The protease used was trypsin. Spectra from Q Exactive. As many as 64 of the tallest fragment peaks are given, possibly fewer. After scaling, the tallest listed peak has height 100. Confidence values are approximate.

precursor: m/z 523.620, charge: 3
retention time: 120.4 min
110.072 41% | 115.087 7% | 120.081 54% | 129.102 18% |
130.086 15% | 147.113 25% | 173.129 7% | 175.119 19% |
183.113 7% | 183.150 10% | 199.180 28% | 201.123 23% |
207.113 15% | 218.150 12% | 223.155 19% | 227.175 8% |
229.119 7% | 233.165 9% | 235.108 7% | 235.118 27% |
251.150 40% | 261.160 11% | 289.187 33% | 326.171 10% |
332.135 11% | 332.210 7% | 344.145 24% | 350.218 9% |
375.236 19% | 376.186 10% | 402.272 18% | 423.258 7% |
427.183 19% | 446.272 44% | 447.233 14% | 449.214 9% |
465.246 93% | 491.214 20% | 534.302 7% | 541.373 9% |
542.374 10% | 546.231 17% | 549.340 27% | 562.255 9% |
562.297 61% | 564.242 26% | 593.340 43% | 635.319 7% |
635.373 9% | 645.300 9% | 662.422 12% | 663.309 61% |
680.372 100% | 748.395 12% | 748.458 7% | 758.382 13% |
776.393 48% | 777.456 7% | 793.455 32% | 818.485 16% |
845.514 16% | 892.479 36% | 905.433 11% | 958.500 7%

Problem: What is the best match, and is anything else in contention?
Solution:
1) HPDVDVLISFASLR | 99%

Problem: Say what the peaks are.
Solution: y6 680.372; b6 663.309; b10^2 562.297; immonium F 120.081; b7 776.393; y4 446.272; y5 593.340; immonium H 110.072; y7 793.455; internal-LI-CO 199.180; b2 235.118; b5 564.242; internal-IS 201.123; internal-PDVD 427.183; y1 175.119; y3 375.236; b5-H2O 546.231; internal-SF-CO 207.113; b7-H2O 758.382; a7 748.395; b3-H2O 332.135; b6-H2O 645.300; b4 449.214; internal-LI 227.175; a6 635.319; internal-IS-H2O 183.113; b9-H2O 958.500; internal-SF 235.108; internal-IS-CO 173.129

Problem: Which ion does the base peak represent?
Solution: m/z 680.372 represents y6, namely the last 6 residues (SFASLR), charge 1+.